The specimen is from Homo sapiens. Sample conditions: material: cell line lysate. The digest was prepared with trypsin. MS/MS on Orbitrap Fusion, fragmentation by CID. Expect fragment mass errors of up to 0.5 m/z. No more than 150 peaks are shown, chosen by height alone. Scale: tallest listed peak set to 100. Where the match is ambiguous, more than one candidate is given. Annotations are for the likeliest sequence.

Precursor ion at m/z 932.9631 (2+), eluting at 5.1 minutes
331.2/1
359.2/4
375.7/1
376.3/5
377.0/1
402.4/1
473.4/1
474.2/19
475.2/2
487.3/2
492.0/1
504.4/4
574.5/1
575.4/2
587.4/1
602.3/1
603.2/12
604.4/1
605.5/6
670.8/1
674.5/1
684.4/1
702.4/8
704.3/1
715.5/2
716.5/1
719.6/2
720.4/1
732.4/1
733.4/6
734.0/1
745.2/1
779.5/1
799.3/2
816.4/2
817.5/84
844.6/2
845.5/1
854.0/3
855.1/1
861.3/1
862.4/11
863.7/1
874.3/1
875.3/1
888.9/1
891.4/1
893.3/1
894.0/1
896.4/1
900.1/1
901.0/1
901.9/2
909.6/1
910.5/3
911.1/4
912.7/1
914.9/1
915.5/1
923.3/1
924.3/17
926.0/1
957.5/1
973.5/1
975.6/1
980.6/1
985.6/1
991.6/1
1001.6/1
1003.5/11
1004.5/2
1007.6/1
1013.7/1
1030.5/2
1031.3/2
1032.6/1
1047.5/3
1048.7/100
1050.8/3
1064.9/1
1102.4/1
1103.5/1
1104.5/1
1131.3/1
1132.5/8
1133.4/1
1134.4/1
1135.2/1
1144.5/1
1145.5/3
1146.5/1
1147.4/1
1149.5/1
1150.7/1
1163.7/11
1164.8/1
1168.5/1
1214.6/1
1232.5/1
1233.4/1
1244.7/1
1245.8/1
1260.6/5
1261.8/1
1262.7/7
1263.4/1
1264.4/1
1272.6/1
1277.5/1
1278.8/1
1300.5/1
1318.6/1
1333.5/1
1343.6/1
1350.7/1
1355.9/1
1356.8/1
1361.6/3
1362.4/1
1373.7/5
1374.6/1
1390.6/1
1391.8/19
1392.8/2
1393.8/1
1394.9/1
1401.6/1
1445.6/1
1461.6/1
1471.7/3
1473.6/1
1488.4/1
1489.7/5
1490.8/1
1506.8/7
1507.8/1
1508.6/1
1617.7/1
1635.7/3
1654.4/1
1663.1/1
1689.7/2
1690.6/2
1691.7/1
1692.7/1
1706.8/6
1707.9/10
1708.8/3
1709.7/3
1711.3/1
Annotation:
- y1, 376.3
- y2, 504.4
- y3, 605.5
- y4, 733.4
- y5, 862.4
- y7, 1048.7
- y8, 1163.7
- y9, 1262.7
- y10, 1391.8
- y11, 1506.8
- b1, 359.2
- b2, 474.2
- b3, 603.2
- b4, 702.4
- b5, 817.5
- b7, 1003.5
- b8, 1132.5
- b9, 1260.6
- b10, 1361.6
- y4-H2O, 715.5
- y5-H2O, 844.6
- y7-H2O, 1030.5
- y8-H2O, 1145.5
- y10-H2O, 1373.7
- b11-H2O, 1471.7
- a3, 575.4
- precursor-H2O^2, 924.3
- b2 13C, 475.2
- b3 13C, 604.4
- b7 13C, 1004.5
- y7-H2O 13C, 1031.3
- b8 13C, 1133.4
- y8-H2O 13C, 1146.5
- y8 13C, 1164.8
- b9 13C, 1261.8
- y10-H2O 13C, 1374.6
- y10 13C, 1392.8
- y11 13C, 1507.8
Match: [TMT6plex]-EDEVDGEEQTQK[TMT6plex], probability 0.99
Mods: a TMT 6/10/11-plex tag on the N-terminus and a TMT 6/10/11-plex tag on K12; Monoisotopic mass: 1863.9104 Da; Matched intensity: 76%; Cleavages seen: 10 of 11; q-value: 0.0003; Protein match: Craniofacial development protein 1 (CFDP1, Q9UEE9); Organism: Homo sapiens